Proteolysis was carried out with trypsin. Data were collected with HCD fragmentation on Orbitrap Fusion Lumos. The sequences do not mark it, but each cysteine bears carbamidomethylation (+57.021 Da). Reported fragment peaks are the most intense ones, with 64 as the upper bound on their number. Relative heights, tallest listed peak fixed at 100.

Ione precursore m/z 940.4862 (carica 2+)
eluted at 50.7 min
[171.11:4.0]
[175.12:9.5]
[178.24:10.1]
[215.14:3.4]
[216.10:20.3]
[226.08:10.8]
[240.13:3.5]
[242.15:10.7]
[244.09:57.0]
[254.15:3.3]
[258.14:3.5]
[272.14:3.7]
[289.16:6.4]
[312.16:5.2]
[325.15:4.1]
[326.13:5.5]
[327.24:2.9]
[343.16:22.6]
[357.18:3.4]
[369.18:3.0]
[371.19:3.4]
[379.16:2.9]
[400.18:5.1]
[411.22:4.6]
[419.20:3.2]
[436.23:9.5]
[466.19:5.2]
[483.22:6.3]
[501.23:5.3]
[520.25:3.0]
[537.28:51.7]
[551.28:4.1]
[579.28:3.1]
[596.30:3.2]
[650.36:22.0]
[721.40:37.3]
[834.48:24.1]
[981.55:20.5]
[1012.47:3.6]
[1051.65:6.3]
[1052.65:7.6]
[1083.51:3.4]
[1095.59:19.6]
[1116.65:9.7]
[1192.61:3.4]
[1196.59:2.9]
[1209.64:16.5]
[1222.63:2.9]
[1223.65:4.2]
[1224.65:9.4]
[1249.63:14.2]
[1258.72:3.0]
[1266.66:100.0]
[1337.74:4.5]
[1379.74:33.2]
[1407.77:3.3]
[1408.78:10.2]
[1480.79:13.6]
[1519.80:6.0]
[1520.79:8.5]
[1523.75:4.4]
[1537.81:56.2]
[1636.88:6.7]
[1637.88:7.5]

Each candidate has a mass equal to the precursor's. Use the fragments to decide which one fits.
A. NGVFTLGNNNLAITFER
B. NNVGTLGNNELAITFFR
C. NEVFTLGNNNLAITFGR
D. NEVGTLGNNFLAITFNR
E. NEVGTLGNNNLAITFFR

Chosen: D (NEVGTLGNNFLAITFNR).

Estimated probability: 99%
Peaks accounted for:
171.11  internal LG
175.12  y1
215.14  internal TL
216.10  a2
226.08  b2-H2O
240.13  internal VGT-H2O
244.09  b2
258.14  internal VGT
272.14  y2-NH3
289.16  y2
325.15  b3-H2O
326.13  b3-NH3
343.16  b3
400.18  b4
419.20  y3-NH3
436.23  y3
483.22  b5-H2O
501.23  b5
520.25  y4-NH3
537.28  y4
596.30  b6-H2O
650.36  y5
721.40  y6
834.48  y7
981.55  y8
1095.59  y9
1192.61  y10-NH3
1209.64  y10
1249.63  y11-NH3
1266.66  y11
1379.74  y12
1480.79  y13
1519.80  y14-H2O
1520.79  y14-NH3
1537.81  y14
1636.88  y15
1637.88  y15 iso1